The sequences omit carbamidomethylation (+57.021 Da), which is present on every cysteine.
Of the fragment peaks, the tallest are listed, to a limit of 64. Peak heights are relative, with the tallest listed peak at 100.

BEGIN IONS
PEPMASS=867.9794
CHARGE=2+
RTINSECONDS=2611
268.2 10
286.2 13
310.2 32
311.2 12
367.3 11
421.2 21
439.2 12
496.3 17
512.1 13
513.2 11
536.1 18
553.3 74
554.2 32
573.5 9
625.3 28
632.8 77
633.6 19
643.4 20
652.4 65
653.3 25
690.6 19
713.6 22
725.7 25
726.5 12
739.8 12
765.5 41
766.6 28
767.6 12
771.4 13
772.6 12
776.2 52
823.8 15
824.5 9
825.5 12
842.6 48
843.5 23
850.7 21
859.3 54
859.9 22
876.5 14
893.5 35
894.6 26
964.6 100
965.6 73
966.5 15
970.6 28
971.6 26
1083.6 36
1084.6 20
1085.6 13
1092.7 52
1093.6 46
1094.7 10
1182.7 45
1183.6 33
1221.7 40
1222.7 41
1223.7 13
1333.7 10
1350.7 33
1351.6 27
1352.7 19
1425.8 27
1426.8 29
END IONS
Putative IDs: {"ALTVEEKAQIVNEYK": "firm"}
Calculated monoisotopic mass: 1733.9200 Da; Error: +14.0 ppm; Backbone bonds with an ion: 12 of 14; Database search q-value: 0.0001; Order taken from the database: A1-L2, Y14-K15
Assignments:
964.6,y8
553.3,y4
965.6,y8 isotope
652.4,y5
859.3,precursor-18^2+
776.2,y13^2+
1092.7,y9
842.6,b8
1182.7,b11
765.5,y6
1221.7,y10
1083.6,b10
893.5,y7
1183.6,b11 isotope
1350.7,y11
310.2,y2
554.2,y4 isotope
1426.8,b13 isotope
625.3,b6-18
970.6,b9
1351.6,y11 isotope
1425.8,b13
894.6,y7 isotope
725.7,y12^2+
653.3,y5 isotope
843.5,b8 isotope
713.6,b13^2+
421.2,y3-18
643.4,b6
1084.6,b10 isotope
496.3,b5-18
876.5,y7-17
771.4,b7
286.2,b3
439.2,y3
825.5,b8-17
367.3,b4-18
268.2,b3-18
1333.7,y11-17
824.5,b8-18

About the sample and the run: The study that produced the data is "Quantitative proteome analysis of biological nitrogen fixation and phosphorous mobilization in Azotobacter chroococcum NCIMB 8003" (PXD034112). Label-free quantitative proteomics of the free-living diazotroph Azotobacter chroococcum grown under nitrogen-fixing (diazotrophic) and/or phosphorus-mobilizing conditions. Cells were sampled at matched growth and consumption rates to compare proteome changes between conditions. The dataset was later reanalysed to test how statistical methods affect functional enrichment. Cells washed in phosphate buffer, sonicated, proteins precipitated with 2D Clean-Up kit, resuspended in urea buffer; label-free LC-MS/MS on Orbitrap Fusion. Sample conditions: organism: Azotobacter chroococcum; strain: NCIMB 8003; material: cells. The protease here was trypsin. The mass spectrometer used was Orbitrap Fusion, with CID as the fragmentation method. MS2 resolution: low (0.5 m/z tolerance).